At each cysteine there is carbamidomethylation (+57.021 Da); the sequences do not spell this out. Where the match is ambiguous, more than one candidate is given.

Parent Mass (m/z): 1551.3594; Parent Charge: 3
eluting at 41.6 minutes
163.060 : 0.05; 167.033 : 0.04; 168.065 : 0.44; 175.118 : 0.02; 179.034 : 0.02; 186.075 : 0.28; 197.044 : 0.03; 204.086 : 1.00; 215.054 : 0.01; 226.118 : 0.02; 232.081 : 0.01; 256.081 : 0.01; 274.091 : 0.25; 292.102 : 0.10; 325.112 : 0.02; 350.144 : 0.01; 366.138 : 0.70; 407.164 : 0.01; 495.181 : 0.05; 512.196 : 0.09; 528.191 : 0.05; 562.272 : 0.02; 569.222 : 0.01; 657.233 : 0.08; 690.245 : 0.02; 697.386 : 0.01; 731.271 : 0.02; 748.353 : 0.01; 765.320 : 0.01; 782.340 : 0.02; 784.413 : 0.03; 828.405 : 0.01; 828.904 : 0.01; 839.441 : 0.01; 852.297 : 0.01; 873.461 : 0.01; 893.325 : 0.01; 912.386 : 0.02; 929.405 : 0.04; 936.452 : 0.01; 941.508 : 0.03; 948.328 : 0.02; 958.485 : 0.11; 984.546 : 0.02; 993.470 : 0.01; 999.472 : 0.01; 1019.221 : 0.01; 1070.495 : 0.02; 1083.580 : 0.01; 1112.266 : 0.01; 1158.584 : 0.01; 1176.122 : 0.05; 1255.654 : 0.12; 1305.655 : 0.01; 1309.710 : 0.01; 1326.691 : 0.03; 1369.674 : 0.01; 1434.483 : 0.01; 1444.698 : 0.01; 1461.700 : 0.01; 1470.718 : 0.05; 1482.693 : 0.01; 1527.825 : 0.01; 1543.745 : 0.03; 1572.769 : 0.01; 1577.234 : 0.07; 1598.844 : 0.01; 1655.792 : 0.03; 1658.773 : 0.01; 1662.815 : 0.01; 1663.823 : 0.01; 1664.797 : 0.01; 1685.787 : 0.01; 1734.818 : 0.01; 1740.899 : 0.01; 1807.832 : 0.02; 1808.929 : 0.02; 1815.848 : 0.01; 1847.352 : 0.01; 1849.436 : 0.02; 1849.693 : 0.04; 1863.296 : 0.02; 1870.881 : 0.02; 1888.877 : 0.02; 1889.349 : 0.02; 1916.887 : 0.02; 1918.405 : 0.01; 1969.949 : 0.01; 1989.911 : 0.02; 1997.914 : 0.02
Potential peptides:
1. NPNNDQVFPNGTLAPSIPIWGGSWR plus an N-glycan near 1915 Da; its composition is open [0.90]
Observed mass: 4651.056 Da
Peak annotations:
HexNAc-2H2O 168.065
y1+ 175.118
HexNAc-H2O 186.075
HexNAc 204.086
HexHexNAc 366.138
HexHexNAcFuc 512.196
Hex2HexNAc 528.191
y5+ 562.272
y6+ 748.353
b7-NH3+ 765.320
b7+ 782.340
b8-NH3+ 912.386
b8+ 929.405
y8+ 958.485
y11+ 1255.654
y12+ 1326.691
Y1++ 1470.718
b14+ 1482.693
Y1+Fuc++ 1543.745
y17+ 1808.929

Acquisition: Proteolysis: trypsin. Precursor fragmentation: HCD.